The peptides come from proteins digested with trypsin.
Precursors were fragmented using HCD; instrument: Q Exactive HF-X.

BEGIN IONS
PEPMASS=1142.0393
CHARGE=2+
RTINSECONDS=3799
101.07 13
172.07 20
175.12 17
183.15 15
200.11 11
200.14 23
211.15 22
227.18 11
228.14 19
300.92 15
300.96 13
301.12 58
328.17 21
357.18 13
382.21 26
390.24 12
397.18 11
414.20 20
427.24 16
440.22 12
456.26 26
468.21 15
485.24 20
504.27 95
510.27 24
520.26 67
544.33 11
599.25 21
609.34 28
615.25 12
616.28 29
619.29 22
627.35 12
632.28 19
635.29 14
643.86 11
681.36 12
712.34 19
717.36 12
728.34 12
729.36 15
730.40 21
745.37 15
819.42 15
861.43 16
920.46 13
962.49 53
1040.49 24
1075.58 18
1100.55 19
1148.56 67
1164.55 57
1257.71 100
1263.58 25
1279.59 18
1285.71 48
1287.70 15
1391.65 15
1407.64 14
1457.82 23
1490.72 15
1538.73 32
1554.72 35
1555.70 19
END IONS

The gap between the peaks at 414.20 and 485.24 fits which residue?
The residue mass of alanine (A) is 71.04, which matches the gap of 71.04.

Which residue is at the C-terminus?
R, arginine.

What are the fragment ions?
175.12 is y1+ +R, 504.27 is y4+ +PTM, 619.29 is y5+ +D, 819.42 is y7+ +SL, 920.46 is y8+ +T, 1148.56 is y10+ +PM, 1263.58 is y11+ +D, 1391.65 is y12+ +Q, 1538.73 is y13+ +F, 172.07 is b2+ +GN, 301.12 is b3+ +E, 414.20 is b4+ +I, 485.24 is b5+ +A, 632.28 is b6+ +M[Oxidation], 745.37 is b7+ +I, 397.18 is b4-NH3+, 468.21 is b5-NH3+, 615.25 is b6-NH3+, 681.36 is b7-CH4SO+, 728.34 is b7-NH3+, 717.36 is a7+, 357.18 is internal NEI, 101.07 is imm. Q

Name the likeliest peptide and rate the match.
GNEIAM[Oxidation]IFQDPMTSLDPTMR
Est. probability: 90%
Could also be: GNEIAMIFQDPM[Oxidation]TSLDPTMR (10%)

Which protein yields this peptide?
ABC transporter ATP-binding protein (KIJ07_01300, A0ABS7V1N6, Leuconostoc gelidum), residues 91 to 110 (other genes whose proteins hold it: 1).

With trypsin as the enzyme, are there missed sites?
Missed sites: 0.